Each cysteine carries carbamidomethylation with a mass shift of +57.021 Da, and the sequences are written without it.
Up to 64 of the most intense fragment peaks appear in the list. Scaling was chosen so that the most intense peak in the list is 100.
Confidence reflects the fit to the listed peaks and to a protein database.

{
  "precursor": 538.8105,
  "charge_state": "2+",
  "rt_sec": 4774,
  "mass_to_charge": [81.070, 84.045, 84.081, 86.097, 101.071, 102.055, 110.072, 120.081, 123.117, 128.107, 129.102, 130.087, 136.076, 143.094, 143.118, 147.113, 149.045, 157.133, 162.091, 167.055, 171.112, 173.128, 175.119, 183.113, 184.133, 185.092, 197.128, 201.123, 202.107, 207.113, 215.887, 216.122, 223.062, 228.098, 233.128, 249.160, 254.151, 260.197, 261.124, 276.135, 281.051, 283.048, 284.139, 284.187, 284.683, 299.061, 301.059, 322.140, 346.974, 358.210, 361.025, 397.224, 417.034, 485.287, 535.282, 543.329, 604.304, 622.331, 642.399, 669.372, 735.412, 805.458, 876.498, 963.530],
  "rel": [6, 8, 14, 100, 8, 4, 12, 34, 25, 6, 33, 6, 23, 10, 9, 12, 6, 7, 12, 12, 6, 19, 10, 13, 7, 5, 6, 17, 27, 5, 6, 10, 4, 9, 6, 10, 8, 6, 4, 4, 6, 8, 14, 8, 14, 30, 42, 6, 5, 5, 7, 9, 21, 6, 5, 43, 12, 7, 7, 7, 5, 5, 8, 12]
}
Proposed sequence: ISAYVPWIK - 0.99
Calculated monoisotopic mass: 1075.6066 Da; Precursor mass error: -0.2 ppm; Cleavages seen: 7 of 8; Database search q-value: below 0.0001; From protein: Mast cell protease 1 (Mcpt1, P11034); Protein's organism: Mus musculus; Precursor neutral mass: 1075.606 Da; Order not fixed by the main ion series: P6-W7
Marked peaks:
  86.097 L/I immonium
  543.329 y4
  129.102 y1-H2O
  136.076 Y immonium
  173.128 a2
  201.123 b2
  84.081 K-NH3 immonium
  183.113 b2-H2O
  963.530 y8
  147.113 y1
  397.224 internal PWI
  876.498 y7
  254.151 b3-H2O
  642.399 y5
  130.087 y1-NH3
  260.197 y2
  322.140 internal SAY
  805.458 y6

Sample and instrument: Sample source (organism): Mus musculus. The study asks whether glycolipid- and galectin-driven (GL-Lect) endocytosis operates in mouse intestinal enterocytes. Galectins in jejunum enterocyte lysates were enriched with lactose beads and identified by MS. His-tagged galectin-3 bound to jejunum (versus PBS alone) was pulled down with Ni-NTA to identify its binding partners. Jejunum enterocyte lysates (Triton X-100/NP40); lactose-agarose pull-down with on-bead trypsin/LysC digestion, or Gal3-His Ni-NTA pull-down, SDS-PAGE band, in-gel digestion, StageTip desalting; nanoLC-MS/MS on Q Exactive HF-X or Orbitrap Fusion. Recorded for this sample: strain: C57BL/6; material: jejunum enterocytes. For digestion, trypsin was used. Acquired with HCD fragmentation.